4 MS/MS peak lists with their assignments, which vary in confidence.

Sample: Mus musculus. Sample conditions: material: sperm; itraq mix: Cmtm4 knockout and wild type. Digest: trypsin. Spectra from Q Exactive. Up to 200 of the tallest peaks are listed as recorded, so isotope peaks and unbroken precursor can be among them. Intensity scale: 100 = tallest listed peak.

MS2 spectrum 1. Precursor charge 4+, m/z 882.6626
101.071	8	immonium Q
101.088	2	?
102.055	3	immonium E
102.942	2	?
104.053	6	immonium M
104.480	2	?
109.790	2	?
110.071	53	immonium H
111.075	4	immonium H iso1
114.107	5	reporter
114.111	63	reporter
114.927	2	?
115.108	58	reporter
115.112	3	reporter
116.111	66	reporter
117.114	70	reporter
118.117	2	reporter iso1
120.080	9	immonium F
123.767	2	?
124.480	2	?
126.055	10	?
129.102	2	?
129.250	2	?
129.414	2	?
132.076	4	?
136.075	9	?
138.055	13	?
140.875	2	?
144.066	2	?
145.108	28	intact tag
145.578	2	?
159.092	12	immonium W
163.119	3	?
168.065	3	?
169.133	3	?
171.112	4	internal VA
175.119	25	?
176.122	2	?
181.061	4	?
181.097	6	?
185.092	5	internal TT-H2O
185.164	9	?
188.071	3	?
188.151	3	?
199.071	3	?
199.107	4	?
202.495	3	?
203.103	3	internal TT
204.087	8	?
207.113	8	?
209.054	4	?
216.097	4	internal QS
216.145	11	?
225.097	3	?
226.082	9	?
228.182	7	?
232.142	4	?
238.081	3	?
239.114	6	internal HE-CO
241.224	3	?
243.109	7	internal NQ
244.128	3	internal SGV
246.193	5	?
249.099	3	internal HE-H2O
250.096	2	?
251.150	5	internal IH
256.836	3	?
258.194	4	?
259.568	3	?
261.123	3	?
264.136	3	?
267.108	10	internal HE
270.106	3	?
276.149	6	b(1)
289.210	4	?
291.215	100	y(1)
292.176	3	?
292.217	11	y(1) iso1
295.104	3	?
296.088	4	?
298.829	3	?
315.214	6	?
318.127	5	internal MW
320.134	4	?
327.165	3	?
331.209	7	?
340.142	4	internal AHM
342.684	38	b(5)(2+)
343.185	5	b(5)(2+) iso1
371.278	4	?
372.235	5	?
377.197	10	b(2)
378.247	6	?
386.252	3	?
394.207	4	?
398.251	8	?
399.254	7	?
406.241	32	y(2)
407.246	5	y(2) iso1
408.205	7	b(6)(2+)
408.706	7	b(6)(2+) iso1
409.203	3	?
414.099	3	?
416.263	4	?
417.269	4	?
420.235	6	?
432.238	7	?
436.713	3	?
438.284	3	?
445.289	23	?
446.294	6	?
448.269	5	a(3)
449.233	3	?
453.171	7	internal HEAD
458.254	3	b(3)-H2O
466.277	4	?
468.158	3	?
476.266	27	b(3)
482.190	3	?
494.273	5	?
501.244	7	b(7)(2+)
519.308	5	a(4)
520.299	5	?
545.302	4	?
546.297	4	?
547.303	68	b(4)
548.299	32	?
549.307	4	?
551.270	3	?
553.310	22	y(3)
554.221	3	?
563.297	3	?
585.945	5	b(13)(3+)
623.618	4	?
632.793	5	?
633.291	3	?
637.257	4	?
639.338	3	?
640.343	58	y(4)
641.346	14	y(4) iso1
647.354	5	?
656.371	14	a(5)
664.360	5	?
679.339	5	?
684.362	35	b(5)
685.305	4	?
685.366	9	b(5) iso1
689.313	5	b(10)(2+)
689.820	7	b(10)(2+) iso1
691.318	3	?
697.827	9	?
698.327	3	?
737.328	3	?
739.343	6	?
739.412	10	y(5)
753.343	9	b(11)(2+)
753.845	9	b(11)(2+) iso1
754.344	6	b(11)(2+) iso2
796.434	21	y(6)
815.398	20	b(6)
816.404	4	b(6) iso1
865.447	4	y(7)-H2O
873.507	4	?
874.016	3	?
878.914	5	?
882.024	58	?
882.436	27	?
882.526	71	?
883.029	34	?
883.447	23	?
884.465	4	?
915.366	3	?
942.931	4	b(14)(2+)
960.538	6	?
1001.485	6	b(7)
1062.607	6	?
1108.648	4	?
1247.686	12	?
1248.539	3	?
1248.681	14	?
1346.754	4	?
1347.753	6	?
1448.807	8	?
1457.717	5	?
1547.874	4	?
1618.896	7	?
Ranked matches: {"[iTRAQ4plex]-MTVAHMWFDNQIHEADTTENQSGVSFDK[iTRAQ4plex] isolated at M+1": "95%"}
PTMs: an iTRAQ 4-plex tag on the N-terminus and an iTRAQ 4-plex tag on K28
Elemental formula: C147[13C]6H228N40[15N]2O50S2
Backbone bonds with an ion: 17 of 27
Taxon: Mus musculus

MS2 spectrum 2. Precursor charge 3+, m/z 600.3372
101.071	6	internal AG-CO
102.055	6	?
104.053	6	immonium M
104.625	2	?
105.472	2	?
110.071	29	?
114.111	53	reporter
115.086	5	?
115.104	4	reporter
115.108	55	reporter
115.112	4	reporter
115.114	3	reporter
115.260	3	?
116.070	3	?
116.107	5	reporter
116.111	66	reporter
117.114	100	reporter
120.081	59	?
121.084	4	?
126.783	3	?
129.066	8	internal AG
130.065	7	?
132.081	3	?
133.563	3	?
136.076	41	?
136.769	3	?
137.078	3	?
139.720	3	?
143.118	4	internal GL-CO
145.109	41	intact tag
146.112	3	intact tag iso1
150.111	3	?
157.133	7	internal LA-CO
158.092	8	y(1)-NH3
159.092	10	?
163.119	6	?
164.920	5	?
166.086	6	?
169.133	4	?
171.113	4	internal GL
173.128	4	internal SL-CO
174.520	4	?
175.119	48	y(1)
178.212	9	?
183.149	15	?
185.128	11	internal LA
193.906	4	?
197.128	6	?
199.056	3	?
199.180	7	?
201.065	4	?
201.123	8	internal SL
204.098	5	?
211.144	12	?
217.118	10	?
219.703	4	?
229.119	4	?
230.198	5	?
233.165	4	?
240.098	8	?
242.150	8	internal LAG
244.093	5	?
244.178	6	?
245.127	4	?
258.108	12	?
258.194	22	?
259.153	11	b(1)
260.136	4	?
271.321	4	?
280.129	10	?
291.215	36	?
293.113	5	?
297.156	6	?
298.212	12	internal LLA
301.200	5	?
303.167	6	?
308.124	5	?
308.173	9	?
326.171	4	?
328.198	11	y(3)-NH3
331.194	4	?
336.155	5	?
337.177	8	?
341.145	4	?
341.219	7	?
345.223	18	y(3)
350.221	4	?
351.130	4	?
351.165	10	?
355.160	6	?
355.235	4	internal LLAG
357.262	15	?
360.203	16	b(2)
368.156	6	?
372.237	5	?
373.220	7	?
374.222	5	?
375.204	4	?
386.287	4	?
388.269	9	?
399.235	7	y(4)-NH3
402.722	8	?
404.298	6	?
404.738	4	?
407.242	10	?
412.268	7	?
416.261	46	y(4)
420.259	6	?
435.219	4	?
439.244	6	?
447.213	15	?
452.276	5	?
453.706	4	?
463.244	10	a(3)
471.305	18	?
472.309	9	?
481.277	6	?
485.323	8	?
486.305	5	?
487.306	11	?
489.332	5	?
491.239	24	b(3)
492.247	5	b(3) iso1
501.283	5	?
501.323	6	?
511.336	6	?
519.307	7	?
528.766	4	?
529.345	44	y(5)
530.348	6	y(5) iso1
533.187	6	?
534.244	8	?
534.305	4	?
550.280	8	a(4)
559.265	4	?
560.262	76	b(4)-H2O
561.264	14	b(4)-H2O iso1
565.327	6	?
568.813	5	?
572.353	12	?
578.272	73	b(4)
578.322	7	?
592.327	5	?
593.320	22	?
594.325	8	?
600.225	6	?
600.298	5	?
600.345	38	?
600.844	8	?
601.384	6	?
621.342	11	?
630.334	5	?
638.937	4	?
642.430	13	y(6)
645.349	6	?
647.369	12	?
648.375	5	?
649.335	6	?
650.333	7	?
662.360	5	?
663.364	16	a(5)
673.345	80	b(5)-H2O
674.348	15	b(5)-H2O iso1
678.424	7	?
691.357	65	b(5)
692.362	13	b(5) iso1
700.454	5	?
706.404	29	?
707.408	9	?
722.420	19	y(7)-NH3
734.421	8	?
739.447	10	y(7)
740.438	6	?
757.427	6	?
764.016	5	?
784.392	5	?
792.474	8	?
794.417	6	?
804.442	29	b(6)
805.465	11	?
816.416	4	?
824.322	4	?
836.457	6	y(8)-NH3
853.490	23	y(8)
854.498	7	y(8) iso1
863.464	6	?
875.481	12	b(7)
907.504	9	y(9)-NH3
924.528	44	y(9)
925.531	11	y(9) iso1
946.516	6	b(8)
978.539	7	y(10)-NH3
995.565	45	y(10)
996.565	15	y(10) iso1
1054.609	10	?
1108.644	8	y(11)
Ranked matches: {"[iTRAQ4plex]-NTMSLLAANN[Ammonia-loss]LLAGLR": "70%"}

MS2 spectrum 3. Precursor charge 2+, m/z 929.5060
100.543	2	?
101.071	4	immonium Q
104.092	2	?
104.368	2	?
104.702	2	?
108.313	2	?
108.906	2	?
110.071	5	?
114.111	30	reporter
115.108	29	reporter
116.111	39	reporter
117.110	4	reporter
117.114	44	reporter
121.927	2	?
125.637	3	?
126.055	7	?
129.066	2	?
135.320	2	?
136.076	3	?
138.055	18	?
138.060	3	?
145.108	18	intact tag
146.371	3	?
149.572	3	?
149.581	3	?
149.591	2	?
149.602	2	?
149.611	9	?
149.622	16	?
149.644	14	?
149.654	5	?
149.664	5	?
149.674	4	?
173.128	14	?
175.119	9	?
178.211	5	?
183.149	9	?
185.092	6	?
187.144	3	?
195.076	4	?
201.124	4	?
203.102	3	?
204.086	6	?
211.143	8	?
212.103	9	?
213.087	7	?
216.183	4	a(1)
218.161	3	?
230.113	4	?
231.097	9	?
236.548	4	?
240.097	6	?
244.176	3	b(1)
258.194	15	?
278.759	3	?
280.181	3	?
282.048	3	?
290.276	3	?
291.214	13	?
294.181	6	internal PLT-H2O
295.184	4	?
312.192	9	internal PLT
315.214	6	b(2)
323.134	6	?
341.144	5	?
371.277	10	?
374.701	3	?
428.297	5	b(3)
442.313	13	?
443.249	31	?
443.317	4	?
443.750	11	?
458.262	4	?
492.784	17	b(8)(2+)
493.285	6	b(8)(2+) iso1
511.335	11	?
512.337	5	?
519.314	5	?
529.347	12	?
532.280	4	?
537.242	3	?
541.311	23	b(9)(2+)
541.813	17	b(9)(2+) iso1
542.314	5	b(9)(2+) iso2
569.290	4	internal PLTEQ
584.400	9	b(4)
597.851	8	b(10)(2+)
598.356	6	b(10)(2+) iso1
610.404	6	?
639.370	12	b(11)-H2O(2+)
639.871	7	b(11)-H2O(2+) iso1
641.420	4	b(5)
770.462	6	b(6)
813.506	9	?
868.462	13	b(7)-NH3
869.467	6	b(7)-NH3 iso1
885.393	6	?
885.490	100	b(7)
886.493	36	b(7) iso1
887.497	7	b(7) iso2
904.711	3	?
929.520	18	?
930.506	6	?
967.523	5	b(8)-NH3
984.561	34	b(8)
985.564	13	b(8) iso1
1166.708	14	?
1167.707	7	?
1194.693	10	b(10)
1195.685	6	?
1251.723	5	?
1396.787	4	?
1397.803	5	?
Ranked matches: {"[iTRAQ4plex]-VALRGEDVPLTEQTVS": "99%"}
PTMs: an iTRAQ 4-plex tag on the N-terminus
Elemental formula: C77[13C]3H136N21[15N]O28
Backbone bonds with an ion: 10 of 15
Taxon: Mus musculus

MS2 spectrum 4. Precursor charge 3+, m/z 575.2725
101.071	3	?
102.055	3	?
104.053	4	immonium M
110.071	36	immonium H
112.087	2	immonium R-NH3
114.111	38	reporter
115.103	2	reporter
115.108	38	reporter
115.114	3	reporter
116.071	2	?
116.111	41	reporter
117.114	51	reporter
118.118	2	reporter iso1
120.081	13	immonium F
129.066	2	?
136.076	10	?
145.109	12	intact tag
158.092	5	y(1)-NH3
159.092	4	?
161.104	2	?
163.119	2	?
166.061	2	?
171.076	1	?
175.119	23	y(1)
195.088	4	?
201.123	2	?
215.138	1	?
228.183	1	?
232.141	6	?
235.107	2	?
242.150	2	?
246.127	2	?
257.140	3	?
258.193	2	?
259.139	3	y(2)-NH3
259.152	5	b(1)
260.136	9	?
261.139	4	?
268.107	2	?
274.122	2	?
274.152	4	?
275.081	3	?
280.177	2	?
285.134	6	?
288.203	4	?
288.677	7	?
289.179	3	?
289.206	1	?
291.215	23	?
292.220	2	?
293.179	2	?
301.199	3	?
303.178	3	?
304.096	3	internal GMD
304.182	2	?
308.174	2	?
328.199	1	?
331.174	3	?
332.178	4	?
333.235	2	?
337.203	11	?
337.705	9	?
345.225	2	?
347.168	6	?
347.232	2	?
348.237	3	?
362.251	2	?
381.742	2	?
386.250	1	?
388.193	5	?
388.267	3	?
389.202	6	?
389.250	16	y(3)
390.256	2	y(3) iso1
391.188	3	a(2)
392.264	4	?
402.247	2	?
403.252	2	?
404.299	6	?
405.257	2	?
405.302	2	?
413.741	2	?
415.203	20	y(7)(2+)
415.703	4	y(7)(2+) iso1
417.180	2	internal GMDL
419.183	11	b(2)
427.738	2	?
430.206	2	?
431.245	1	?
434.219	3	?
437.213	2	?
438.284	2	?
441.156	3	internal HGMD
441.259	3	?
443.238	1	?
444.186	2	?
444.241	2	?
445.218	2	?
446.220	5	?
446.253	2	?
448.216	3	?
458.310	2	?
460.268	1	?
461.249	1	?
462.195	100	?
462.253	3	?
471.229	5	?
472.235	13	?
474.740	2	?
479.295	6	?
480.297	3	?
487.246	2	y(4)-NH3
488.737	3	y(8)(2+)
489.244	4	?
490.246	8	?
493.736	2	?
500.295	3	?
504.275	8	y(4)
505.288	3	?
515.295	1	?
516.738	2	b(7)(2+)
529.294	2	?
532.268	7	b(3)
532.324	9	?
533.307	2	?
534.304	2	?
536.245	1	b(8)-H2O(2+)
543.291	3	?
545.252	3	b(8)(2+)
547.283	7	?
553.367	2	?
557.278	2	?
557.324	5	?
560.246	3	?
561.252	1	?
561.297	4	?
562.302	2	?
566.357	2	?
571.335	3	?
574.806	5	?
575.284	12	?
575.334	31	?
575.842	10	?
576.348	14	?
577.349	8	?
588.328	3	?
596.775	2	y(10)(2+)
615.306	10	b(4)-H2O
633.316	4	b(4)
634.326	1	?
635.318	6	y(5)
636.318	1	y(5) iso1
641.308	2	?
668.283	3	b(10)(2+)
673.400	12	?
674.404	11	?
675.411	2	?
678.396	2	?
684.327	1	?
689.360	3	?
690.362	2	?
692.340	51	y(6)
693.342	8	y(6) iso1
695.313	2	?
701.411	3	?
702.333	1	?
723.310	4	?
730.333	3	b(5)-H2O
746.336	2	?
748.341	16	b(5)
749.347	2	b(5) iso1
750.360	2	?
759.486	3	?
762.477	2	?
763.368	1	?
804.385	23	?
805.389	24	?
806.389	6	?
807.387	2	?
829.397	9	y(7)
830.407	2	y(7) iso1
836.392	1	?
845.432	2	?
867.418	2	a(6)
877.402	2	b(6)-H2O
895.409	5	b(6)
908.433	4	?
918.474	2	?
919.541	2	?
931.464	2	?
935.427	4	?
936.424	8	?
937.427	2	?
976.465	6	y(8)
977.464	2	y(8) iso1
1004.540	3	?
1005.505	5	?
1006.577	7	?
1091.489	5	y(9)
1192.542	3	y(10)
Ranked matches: {"[iTRAQ4plex]-NC[Carbamidomethyl]LTN[Deamidated]FHGMDLTR": "99%"}
PTMs: an iTRAQ 4-plex tag on the N-terminus, carbamidomethylation on C2 and deamidation on N5
Elemental formula: C69[13C]3H114N21[15N]O23S2
Backbone bonds with an ion: 11 of 12